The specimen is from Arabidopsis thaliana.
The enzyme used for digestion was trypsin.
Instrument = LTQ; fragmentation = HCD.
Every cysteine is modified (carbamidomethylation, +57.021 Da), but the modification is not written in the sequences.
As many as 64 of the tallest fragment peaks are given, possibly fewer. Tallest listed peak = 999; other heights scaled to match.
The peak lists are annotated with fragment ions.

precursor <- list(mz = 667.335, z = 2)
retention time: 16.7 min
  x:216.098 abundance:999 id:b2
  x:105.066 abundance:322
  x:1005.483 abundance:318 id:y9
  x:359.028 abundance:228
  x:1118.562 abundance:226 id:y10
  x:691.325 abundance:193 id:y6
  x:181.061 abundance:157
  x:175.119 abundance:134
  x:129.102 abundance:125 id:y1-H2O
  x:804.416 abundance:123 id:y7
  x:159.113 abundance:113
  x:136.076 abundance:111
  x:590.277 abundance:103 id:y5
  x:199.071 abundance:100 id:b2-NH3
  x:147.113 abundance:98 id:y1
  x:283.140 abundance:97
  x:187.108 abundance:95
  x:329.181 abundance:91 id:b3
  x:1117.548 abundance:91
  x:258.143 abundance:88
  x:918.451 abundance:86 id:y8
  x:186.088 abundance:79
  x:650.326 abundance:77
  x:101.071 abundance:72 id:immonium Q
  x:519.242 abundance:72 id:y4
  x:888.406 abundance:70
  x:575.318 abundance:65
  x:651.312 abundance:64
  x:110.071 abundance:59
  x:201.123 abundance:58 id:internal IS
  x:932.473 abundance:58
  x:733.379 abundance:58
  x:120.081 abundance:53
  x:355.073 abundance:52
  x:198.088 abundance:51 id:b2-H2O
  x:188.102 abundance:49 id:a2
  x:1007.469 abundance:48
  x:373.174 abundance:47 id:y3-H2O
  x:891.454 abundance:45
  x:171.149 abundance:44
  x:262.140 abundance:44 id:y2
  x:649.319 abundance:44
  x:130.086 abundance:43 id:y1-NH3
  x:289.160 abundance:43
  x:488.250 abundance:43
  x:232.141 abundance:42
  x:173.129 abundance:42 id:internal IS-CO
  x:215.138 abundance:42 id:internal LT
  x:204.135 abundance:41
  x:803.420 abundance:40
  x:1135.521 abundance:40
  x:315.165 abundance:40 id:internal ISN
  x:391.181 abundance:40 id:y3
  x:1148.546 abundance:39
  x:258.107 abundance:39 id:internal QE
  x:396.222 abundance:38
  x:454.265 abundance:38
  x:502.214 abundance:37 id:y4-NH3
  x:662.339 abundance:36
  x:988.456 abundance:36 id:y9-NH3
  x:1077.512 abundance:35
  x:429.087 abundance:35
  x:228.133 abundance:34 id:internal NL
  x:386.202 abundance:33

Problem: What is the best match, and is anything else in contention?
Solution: SQISNLTAQEDK
How sure: secure, 99%
Runners-up: nothing close

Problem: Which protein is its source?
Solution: Inositol-tetrakisphosphate 1-kinase 1 (ITPK1, Q9SBA5), residues 222 to 233.

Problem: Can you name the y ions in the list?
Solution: y1, y2, y3, y4, y5, y6, y7, y8, y9 and y10.